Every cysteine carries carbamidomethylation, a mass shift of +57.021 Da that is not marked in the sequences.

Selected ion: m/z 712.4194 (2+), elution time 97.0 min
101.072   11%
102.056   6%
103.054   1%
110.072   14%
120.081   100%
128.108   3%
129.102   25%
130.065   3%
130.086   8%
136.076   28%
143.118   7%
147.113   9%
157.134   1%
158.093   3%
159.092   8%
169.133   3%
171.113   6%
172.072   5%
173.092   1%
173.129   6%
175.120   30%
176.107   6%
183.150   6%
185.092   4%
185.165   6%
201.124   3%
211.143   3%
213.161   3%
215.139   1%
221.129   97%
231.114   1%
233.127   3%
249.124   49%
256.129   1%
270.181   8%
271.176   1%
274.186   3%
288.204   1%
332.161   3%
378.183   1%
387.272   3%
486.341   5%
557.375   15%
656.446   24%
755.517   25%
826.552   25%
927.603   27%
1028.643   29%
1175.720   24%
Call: TFFTTAVVAVVLR
Est. probability: 99%
PTMs: none | Formula: C68H110N16O17 | Monoisotopic mass: 1422.8235 Da | Precursor error: +0.5 ppm | Bonds covered: 11 of 12 | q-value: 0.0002 | Residues the ladder does not order: T1-F2
Peak assignments: imm. F = 120.081 | a2 = 221.129 | b2 = 249.124 | y1 = 175.120 | y10 = 1028.643 | y9 = 927.603 | y8 = 826.552 | y7 = 755.517 | y6 = 656.446 | y11 = 1175.720 | y5 = 557.375 | AVV internal = 270.181 | AV-CO internal = 143.118 | VL-CO internal = 185.165 | AV internal = 171.113 | y4 = 486.341 | y1-NH3 = 158.093 | VL internal = 213.161 | y3 = 387.272 | y2 = 288.204 | b2-H2O = 231.114 | TA internal = 173.092 | y2-NH3 = 271.176 | b3-H2O = 378.183

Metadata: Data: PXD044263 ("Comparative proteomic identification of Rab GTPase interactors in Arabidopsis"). Sample species: Arabidopsis thaliana. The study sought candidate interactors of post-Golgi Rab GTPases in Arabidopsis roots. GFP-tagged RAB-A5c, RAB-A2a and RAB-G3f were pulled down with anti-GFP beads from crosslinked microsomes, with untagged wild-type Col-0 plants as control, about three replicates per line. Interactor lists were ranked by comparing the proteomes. Recorded for this sample: strain: Col-0; material: roots; treatment: naphthyl acetic acid; dose: 5 µM; time: 3 days after treatment (17 days growth); medium: 0.3x Murashige and Skoog, 1% sucrose, liquid; extract: anti-GFP co-immunoprecipitation of crosslinked microsomes. Enzymatic digestion was performed using trypsin. Instrument = Q Exactive.